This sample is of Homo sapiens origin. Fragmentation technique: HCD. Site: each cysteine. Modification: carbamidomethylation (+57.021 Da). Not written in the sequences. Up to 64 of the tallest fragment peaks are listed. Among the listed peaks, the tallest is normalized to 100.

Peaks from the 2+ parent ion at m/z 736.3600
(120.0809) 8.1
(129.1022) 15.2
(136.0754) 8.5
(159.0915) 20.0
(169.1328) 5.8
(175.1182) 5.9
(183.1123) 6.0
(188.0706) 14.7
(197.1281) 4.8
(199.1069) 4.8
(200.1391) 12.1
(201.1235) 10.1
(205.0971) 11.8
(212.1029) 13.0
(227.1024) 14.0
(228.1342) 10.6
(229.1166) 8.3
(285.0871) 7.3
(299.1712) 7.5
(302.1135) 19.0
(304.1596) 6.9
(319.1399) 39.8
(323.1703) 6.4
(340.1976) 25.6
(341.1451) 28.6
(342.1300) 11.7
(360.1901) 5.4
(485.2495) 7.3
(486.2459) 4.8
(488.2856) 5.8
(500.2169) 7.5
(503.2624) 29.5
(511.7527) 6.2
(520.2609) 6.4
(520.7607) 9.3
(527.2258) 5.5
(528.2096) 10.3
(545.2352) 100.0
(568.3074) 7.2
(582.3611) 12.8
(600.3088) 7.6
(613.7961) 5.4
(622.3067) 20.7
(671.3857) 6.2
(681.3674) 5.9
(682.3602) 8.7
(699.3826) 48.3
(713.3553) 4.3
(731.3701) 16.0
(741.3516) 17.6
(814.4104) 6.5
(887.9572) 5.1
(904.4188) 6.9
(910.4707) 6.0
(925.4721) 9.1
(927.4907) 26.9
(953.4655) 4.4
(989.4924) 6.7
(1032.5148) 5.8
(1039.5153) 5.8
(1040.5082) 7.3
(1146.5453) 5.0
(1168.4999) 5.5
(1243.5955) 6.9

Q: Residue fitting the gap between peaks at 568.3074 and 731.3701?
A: The residue matching the gap of 163.0627 is tyrosine (Y), residue mass 163.0633.

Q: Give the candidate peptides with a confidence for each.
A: LDPNKYPVPENW
Assignment confidence: 0.90
Alternatives: none in contention

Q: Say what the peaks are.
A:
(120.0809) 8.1 ?
(129.1022) 15.2 ?
(136.0754) 8.5 immonium Y
(159.0915) 20.0 immonium W
(169.1328) 5.8 int. PV-CO
(175.1182) 5.9 ?
(183.1123) 6.0 ?
(188.0706) 14.7 ?
(197.1281) 4.8 int. PV
(199.1069) 4.8 int. PE-CO
(200.1391) 12.1 ?
(201.1235) 10.1 a2
(205.0971) 11.8 y1
(212.1029) 13.0 int. PN
(227.1024) 14.0 int. PE
(228.1342) 10.6 ?
(229.1166) 8.3 b2
(285.0871) 7.3 ?
(299.1712) 7.5 ?
(302.1135) 19.0 y2-NH3
(304.1596) 6.9 ?
(319.1399) 39.8 y2
(323.1703) 6.4 ?
(340.1976) 25.6 int. PNK
(341.1451) 28.6 int. PEN
(342.1300) 11.7 ?
(360.1901) 5.4 int. YPV
(485.2495) 7.3 ?
(486.2459) 4.8 ?
(488.2856) 5.8 int. KYPV
(500.2169) 7.5 ?
(503.2624) 29.5 int. PNKY
(511.7527) 6.2 ?
(520.2609) 6.4 ?
(520.7607) 9.3 ?
(527.2258) 5.5 y4-H2O
(528.2096) 10.3 y4-NH3
(545.2352) 100.0 y4
(568.3074) 7.2 b5
(582.3611) 12.8 ?
(600.3088) 7.6 int. PNKYP
(613.7961) 5.4 y10-NH3^2
(622.3067) 20.7 y10^2
(671.3857) 6.2 ?
(681.3674) 5.9 ?
(682.3602) 8.7 ?
(699.3826) 48.3 int. PNKYPV
(713.3553) 4.3 b6-H2O
(731.3701) 16.0 b6
(741.3516) 17.6 y6
(814.4104) 6.5 ?
(887.9572) 5.1 ?
(904.4188) 6.9 y7
(910.4707) 6.0 b8-NH3
(925.4721) 9.1 ?
(927.4907) 26.9 b8
(953.4655) 4.4 ?
(989.4924) 6.7 ?
(1032.5148) 5.8 y8
(1039.5153) 5.8 ?
(1040.5082) 7.3 ?
(1146.5453) 5.0 y9
(1168.4999) 5.5 ?
(1243.5955) 6.9 y10

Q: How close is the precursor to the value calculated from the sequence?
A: The theoretical m/z is 736.3644, which gives an error of -6.0 ppm.